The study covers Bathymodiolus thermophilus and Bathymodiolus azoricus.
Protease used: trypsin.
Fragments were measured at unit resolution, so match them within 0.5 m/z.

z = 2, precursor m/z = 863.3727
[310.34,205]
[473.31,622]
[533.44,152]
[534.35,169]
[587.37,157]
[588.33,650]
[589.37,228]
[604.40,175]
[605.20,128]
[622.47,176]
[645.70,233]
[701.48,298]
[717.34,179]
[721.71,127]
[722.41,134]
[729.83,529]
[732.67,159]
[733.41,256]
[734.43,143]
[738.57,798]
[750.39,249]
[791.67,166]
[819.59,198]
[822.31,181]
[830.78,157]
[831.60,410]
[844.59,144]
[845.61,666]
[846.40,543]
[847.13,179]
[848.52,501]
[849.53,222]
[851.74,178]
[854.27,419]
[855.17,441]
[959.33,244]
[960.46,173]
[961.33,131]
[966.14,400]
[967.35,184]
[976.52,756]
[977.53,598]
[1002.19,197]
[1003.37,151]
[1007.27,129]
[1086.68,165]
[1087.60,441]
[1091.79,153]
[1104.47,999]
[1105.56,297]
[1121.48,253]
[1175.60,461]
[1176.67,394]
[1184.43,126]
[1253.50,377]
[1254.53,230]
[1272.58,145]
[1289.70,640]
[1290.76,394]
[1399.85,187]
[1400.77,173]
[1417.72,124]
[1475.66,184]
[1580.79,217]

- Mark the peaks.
  310.34 = y2 | 473.31 = y3 | 534.35 = b5-NH3 | 588.33 = y4 | 589.37 = y4 iso1 | 604.40 = b6-H2O | 701.48 = y5 | 722.41 = a7 | 733.41 = b7-NH3 | 734.43 = b7-NH3 iso1 | 738.57 = y12²⁺ | 750.39 = b7 | 848.52 = y6 | 849.53 = y6 iso1 | 854.27 = p-H2O²⁺ | 976.52 = y7 | 977.53 = y7 iso1 | 1104.47 = y8 | 1105.56 = y8 iso1 | 1121.48 = b10-NH3 | 1175.60 = y9 | 1176.67 = y9 iso1 | 1253.50 = b11 | 1254.53 = b11 iso1 | 1272.58 = y10-NH3 | 1289.70 = y10 | 1290.76 = y10 iso1 | 1475.66 = y12

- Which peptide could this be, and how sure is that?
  {"SYGENAQQM[Oxidation]LDYYK": "99%"}